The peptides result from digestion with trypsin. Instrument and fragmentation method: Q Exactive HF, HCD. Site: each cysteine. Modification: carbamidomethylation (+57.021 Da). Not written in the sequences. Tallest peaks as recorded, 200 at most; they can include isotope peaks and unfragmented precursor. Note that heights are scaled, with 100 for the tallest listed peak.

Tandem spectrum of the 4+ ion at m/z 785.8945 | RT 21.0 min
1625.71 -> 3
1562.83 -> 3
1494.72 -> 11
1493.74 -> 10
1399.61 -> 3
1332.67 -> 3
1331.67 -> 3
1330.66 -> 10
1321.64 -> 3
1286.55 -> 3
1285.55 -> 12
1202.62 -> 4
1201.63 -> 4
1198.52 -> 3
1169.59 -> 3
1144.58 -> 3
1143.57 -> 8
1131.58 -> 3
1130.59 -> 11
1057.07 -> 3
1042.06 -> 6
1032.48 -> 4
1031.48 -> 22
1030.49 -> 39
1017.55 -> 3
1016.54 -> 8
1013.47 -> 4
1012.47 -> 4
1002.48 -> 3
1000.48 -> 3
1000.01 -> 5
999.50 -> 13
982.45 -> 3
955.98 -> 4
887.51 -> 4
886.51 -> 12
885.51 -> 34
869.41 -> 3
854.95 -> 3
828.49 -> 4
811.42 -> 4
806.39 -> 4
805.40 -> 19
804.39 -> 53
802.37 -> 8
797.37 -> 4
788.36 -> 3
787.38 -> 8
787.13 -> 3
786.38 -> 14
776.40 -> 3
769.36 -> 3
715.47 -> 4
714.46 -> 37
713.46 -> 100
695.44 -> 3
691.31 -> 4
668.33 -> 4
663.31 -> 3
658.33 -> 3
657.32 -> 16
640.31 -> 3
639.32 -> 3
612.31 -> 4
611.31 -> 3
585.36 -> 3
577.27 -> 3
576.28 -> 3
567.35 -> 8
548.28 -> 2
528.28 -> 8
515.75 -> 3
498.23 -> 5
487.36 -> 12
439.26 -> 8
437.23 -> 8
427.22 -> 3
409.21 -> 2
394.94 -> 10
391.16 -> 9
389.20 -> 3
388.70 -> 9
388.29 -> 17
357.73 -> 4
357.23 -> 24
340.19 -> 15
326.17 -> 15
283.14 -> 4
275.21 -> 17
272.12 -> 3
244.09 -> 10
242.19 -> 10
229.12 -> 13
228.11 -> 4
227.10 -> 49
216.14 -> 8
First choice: LDGKNEFPEISTTSKYEANMGDPEVLKK
Posterior probability: 0.99
Mods: none | Formula: C137H218N34O48S | Monoisotopic mass: 3139.5383 Da | Intensity explained: 76% | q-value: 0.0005
Fragment assignments: int(SK) (216.14); int(PE) (227.10); int(PE) M+1 (228.11); b2 (229.12); int(LK) (242.19); int(NE) (244.09); y2 (275.21); int(PEV) (326.17); int(PEI) (340.19); y6^2 (357.23); y6^2 M+1 (357.73); y3 (388.29); int(NEF) (391.16); int(PEIS) (427.22); int(PEVL) (439.26); y4 (487.36); b9^2 (515.75); b5 (528.28); int(PEVLK) (567.35); b6-H2O (639.32); b6-NH3 (640.31); b6 (657.32); b6 M+1 (658.33); y6-H2O (695.44); y6 (713.46); y6 M+1 (714.46); y6 M+2 (715.47); a7 (776.40); b7 (804.39); b7 M+1 (805.40); b7 M+2 (806.39); y14^2 (811.42); y7 (828.49); y15^2 (854.95); y8 (885.51); y17^2 (955.98); y18^2 (999.50); y18^2 M+1 (1000.01); b9-H2O (1012.47); b9-NH3 (1013.47); y9 (1016.54); y9 M+1 (1017.55); b9 (1030.49); b9 M+1 (1031.48); b9 M+2 (1032.48); y10 (1130.59); b10 (1143.57); b10 M+1 (1144.58); y11 (1201.63); y12 (1330.66); y13 (1493.74)